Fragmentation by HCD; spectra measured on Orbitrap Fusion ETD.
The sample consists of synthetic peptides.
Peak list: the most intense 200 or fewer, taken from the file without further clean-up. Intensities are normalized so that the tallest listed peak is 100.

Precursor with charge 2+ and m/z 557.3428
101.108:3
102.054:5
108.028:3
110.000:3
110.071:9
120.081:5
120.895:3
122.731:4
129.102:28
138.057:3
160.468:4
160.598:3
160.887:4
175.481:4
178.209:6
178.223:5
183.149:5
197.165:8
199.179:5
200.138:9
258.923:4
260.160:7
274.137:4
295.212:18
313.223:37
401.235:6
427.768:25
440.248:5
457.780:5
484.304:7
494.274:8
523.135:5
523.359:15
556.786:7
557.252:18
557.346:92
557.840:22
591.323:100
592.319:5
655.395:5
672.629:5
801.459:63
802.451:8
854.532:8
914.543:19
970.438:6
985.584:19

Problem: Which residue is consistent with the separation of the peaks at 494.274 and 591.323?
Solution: Observed 97.049, residue mass 97.053, matched to proline (P).

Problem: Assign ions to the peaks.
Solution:
- y2 +LQ, 260.160
- y4 +PH, 494.274
- y5 +P, 591.323
- y7 +PL, 801.459
- y7++, 401.235
- y8 +L, 914.543
- y8++, 457.780
- y9 +A, 985.584
- b2 +KA, 200.138
- b3 +L, 313.223
- b5 +PL, 523.359
- b8 +PPH, 854.532
- b8++, 427.768
- b9++ +L, 484.304
- b3-H2O, 295.212
- a1, 101.108
- p++, 557.346
- PLPPHL internal, 655.395
- Imm-H, 110.071

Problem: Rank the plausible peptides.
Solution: KALPLPPHLQ (confidence 0.99)

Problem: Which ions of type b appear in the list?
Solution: b2, b3, b5, b8 and b9.

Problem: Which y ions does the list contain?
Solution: y2, y4, y5, y7, y8 and y9.

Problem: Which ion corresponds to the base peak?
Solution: Assignment for m/z 591.323: y5, i.e. the last 5 residues (PPHLQ), charge 1+.

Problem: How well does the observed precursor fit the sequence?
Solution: Theoretical m/z 557.3426; mass error +0.4 ppm.